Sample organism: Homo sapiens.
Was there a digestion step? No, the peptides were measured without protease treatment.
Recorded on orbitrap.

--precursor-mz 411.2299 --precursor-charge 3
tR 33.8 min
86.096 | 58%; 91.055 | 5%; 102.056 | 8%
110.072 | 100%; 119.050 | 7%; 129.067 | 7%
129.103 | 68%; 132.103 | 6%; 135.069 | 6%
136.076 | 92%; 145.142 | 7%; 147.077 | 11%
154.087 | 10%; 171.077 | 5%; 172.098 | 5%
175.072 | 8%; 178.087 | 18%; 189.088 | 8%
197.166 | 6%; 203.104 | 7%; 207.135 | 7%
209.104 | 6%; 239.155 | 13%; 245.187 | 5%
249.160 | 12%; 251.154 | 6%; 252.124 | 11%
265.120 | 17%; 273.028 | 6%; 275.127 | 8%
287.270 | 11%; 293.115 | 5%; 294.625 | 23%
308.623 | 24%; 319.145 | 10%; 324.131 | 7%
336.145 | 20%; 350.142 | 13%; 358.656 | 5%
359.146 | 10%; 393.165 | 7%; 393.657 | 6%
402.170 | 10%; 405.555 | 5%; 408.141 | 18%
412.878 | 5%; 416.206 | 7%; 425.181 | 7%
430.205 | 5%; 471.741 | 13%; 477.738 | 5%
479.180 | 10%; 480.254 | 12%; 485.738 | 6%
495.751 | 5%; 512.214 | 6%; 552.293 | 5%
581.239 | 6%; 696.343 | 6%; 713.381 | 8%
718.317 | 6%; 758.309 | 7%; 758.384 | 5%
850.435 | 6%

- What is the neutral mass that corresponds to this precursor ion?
  Evaluating 3 × (m/z − 1.00728) gives 1230.668 Da.

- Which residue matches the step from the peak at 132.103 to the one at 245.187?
  That is a gap of 113.084, so it matches leucine or isoleucine (L/I) (residue mass 113.084).

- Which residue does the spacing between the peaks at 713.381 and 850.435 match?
  They sit 137.054 apart, and that matches histidine (H) (residue mass 137.059).

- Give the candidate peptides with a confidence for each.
  KLYNGHHHLL (prob. 99%)

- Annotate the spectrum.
  110.072  Imm-H
136.076  Imm-Y
86.096  Imm-L/I
713.381  b6
132.103  y1
850.435  b7
696.343  b6-NH3
485.738  b8-NH3^2
245.187  y2
405.555  p-NH3^3
495.751  y8^2
552.293  y9^2

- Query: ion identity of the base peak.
  At m/z 110.072: Imm-H, corresponding to the immonium ion of histidine.